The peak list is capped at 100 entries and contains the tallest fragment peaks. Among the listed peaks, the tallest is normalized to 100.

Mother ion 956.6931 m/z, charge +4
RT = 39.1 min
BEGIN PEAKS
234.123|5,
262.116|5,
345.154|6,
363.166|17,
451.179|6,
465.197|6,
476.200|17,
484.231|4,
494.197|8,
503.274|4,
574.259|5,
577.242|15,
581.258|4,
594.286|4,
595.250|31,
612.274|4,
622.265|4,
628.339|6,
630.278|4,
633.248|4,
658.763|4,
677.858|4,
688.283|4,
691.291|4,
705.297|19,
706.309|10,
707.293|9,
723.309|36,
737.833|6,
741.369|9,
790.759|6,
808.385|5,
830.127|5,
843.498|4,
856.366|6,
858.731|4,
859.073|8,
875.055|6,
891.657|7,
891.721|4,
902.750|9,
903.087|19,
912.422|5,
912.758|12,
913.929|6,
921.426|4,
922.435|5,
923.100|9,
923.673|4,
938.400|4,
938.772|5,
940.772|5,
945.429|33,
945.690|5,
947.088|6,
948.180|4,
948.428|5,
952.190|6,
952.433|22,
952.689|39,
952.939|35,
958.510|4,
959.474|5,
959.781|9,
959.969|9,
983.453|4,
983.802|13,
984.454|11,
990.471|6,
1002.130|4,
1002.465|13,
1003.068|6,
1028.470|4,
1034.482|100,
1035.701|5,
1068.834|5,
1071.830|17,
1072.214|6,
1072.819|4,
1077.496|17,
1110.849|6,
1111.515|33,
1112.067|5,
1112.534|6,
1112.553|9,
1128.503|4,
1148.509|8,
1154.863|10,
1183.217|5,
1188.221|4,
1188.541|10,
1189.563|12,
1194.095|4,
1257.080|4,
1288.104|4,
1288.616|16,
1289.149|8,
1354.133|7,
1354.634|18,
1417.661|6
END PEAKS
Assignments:
234.123: a(2)
262.116: b(2)
345.154: b(3)-H2O
363.166: b(3)
476.200: b(4)-H2O
494.197: b(4)
577.242: b(5)-H2O
595.250: b(5)
705.297: b(6)-H2O
723.309: b(6)
913.929: y(14)++
945.429: y(23)+++
948.428: y(15)-H2O++
952.190: p-H2O++++
952.433: y(7)
990.471: b(9)
1002.130: y(25)+++
1002.465: y(25)+++ M+1
1034.482: y(26)+++
1110.849: y(28)+++
1188.221: y(30)+++
1417.661: b(13)
Rank 1: NFTMTQPGLPDTNIQDHSGYLQFEHKFDDNWK
How sure: 90%
Also possible: none
PTMs: none; Precursor error: +1.6 ppm; Matched intensity: 38%; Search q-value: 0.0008; Neutral mass: 3822.743 Da; Stretches of unproven order: N1-F2, G8-L9, P10-N13, I14-S18, G19-H25, K26-K32

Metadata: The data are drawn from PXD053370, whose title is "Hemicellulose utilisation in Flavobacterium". Organism of origin: Flavobacterium sp. F52. Recorded for this sample: strain: DSM2064 (UW101); material: whole cells; medium: minimal A medium with glucose. Protease for the digest: trypsin. Acquisition was done on Orbitrap Fusion.